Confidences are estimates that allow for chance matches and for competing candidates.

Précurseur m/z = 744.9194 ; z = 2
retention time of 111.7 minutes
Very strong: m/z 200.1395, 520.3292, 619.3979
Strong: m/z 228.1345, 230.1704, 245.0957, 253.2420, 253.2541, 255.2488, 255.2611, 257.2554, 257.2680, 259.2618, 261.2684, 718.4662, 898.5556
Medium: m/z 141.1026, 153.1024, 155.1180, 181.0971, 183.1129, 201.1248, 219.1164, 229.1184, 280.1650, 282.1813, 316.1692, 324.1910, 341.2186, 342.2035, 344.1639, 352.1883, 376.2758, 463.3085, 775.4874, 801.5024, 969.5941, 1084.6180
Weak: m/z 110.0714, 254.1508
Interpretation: NLLDAPM(+15.99)VVGSK(+229.16) (0.99)
Modified residues: oxidation on M7 and a TMT 6/10/11-plex tag on K12
Share of listed intensity explained: 52%
Cleavages seen: 7 of 11
Neutral mass: 1487.824 Da
Order not fixed by the main ion series: N1-L2, D4-M7
Fragment ions: 376.2758 = y1 +K(+229.16); 463.3085 = y2 +S; 520.3292 = y3 +G; 619.3979 = y4 +V; 718.4662 = y5 +V; 228.1345 = b2 +NL; 341.2186 = b3 +L; 801.5024 = y6-CH4SO; 898.5556 = y7-CH4SO; 969.5941 = y8-CH4SO; 1084.6180 = y9-CH4SO; 324.1910 = b3-NH3; 200.1395 = a2; 342.2035 = LLD internal; 344.1639 = PM(+15.99)V internal; 230.1704 = whole tag

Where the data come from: Sample species: Mytilus galloprovincialis. Experimental condition: material: oocytes; multiplexed conditions: seawater control, DMSO 1.5 M, ethylene glycol 1.5 M, each cryoprotectant with flash freezing or monitored slow freezing; fraction: 4. Peptides were generated by digestion with trypsin. Note that the instrument was LTQ Orbitrap Elite.